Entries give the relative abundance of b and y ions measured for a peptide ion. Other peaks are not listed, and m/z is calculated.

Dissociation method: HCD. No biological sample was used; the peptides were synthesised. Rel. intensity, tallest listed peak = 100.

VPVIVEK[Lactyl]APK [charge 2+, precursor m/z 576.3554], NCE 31
147.113 48 y_1
197.128 100 b_2
244.166 36 y_2
296.197 23 b_3
315.203 7 y_3
372.219 1 y_6++
409.281 15 b_4
428.761 2 y_7++
503.303 1 b_9++
508.349 1 b_5
515.319 20 y_4
526.821 70 y_9++
637.392 4 b_6
644.361 34 y_5
743.430 45 y_6
837.508 2 b_7
856.514 69 y_7
955.582 50 y_8
1052.635 11 y_9

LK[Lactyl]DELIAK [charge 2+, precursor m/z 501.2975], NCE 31
147.113 43 y_1
218.150 59 y_2
314.207 28 b_2
336.184 1 b_5++
429.234 8 b_3
444.318 14 y_4
444.755 25 y_7++
558.277 25 b_4
573.361 13 y_5
671.361 23 b_5
688.388 100 y_6
784.445 3 b_6
855.482 1 b_7
888.504 58 y_7

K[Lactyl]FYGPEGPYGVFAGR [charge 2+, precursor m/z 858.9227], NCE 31
175.119 27 y_1
232.140 23 y_2
303.178 34 y_3
348.192 69 b_2
433.730 1 y_8++
450.246 50 y_4
462.240 3 y_9++
511.255 62 b_3
549.314 6 y_5
556.258 2 b_9++
568.277 14 b_4
575.288 31 y_11++
603.799 14 y_12++
606.336 30 y_6
634.303 3 b_11++
769.399 3 y_7
794.372 2 b_6
851.393 3 b_7
866.452 71 y_8
923.473 92 y_9
1052.516 24 y_10
1149.569 98 y_11
1168.531 1 b_10
1206.590 100 y_12
1267.599 1 b_11
1369.654 86 y_13
1414.668 11 b_12
1485.705 1 b_13
1516.722 13 y_14

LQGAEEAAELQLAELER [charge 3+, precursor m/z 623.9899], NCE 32
175.119 35 y_1
209.126 1 y_3++
242.150 32 b_2
299.171 6 b_3
304.162 12 y_2
365.708 3 y_6++
370.208 4 b_4
417.246 20 y_3
429.738 2 y_7++
499.251 5 b_5
546.288 39 y_4
617.325 100 y_5
628.294 16 b_6
699.331 22 b_7
730.409 64 y_6
750.881 1 y_13++
770.368 15 b_8
858.468 45 y_7
899.411 34 b_9
971.552 13 y_8
1012.495 9 b_10
1100.595 9 y_9
1140.553 7 b_11
1171.632 4 y_10
1371.711 1 y_12

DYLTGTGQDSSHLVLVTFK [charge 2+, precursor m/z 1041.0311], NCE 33
147.113 53 y_1
279.098 100 b_2
294.181 54 y_2
392.182 30 b_3
395.229 67 y_3
493.229 21 b_4
494.297 21 y_4
607.381 27 y_5
706.450 15 y_6
766.409 18 y_14++
819.534 10 y_7
845.444 21 y_16++
901.986 14 y_17++
1130.657 12 y_10
1375.612 14 b_13
1430.764 19 y_13
1474.681 15 b_14
1531.812 11 y_14
1587.765 17 b_15
1588.833 32 y_15
1689.881 13 y_16

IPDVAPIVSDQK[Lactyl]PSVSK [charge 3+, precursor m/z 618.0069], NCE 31
147.113 52 y_1
211.144 15 b_2
234.145 58 y_2
259.153 10 y_5++
326.171 4 b_3
423.240 14 y_7++
425.239 15 b_4
496.277 40 b_5
517.298 100 y_5
573.804 4 y_10++
593.329 38 b_6
706.413 55 b_7
716.888 5 b_13++
717.414 32 y_6
760.404 5 b_14++
805.482 8 b_8
845.473 18 y_7
892.514 1 b_9
960.500 14 y_8
1007.541 4 b_10
1047.532 26 y_9
1135.599 2 b_11
1146.600 6 y_10
1335.715 2 b_12

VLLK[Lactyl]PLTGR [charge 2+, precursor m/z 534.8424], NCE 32
175.119 16 y_1
213.160 33 b_2
232.140 2 y_2
272.166 5 y_5++
326.244 4 b_3
333.188 3 y_3
372.224 7 y_6++
419.276 1 b_7++
428.766 3 y_7++
446.272 3 y_4
485.308 1 y_8++
526.360 2 b_4
543.325 100 y_5
743.441 24 y_6
856.525 34 y_7
969.609 2 y_8

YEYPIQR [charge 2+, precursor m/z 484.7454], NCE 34
175.119 37 y_1
257.161 19 y_4++
293.113 43 b_2
303.178 5 y_2
338.692 3 y_5++
416.262 9 y_3
513.314 100 y_4
676.378 85 y_5
805.420 21 y_6

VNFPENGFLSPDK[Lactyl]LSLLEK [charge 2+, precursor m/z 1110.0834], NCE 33
147.113 17 y_1
214.119 100 b_2
276.155 20 y_2
361.187 17 b_3
389.239 27 y_3
458.240 2 b_4
502.324 17 y_4
589.356 46 y_5
601.337 2 y_10++
702.440 18 y_6
902.556 24 y_7
1017.583 4 y_8
1114.635 93 y_9
1201.667 77 y_10
1314.751 26 y_11
1461.820 14 y_12
1518.841 18 y_13

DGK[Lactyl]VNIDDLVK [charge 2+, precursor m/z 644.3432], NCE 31
147.113 19 y_1
173.056 4 b_2
246.181 10 y_2
359.265 7 y_3
373.172 100 b_3
458.261 1 y_8++
465.214 1 b_8++
472.240 5 b_4
474.292 9 y_4
558.319 4 y_9++
586.283 2 b_5
586.830 1 y_10++
589.319 15 y_5
699.367 2 b_6
702.403 12 y_6
814.394 1 b_7
816.446 53 y_7
915.515 47 y_8
929.421 1 b_8
1115.631 2 y_9
1141.573 1 b_10
1172.652 1 y_10

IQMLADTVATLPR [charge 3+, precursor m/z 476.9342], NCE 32
175.119 24 y_1
193.132 1 y_3++
242.150 20 b_2
243.655 4 y_4++
272.172 23 y_2
279.174 1 y_5++
373.190 17 b_3
379.232 1 y_7++
385.256 13 y_3
486.303 51 y_4
557.341 100 y_5
594.326 1 y_11++
656.409 9 y_6
658.356 3 y_12++
672.339 4 b_6
773.386 8 b_7
872.455 1 b_8
872.484 1 y_8
943.521 5 y_9
1044.539 1 b_10

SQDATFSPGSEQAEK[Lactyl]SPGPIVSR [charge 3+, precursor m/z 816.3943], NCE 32
175.119 26 y_1
216.098 18 b_2
262.151 22 y_2
286.182 9 y_5++
331.125 14 b_3
361.219 17 y_3
363.219 15 y_7++
402.162 11 b_4
474.303 2 y_4
503.210 5 b_5
506.793 5 y_9++
571.314 1 y_10++
571.356 10 y_5
628.378 13 y_6
650.278 1 b_6
725.430 100 y_7
735.383 4 y_13++
737.310 8 b_7
807.410 4 y_15++
812.462 61 y_8
834.363 2 b_8
855.936 26 y_16++
899.453 5 y_17++
910.403 3 b_17++
972.987 1 y_18++
978.416 1 b_10
987.440 3 b_19++
1012.579 16 y_9
1093.516 1 b_21++
1107.459 1 b_11
1116.543 1 y_21++
1141.621 13 y_10
1212.658 7 y_11
1235.517 1 b_12
1435.597 1 b_14
1469.759 1 y_13
1556.792 1 y_14
1710.866 1 y_16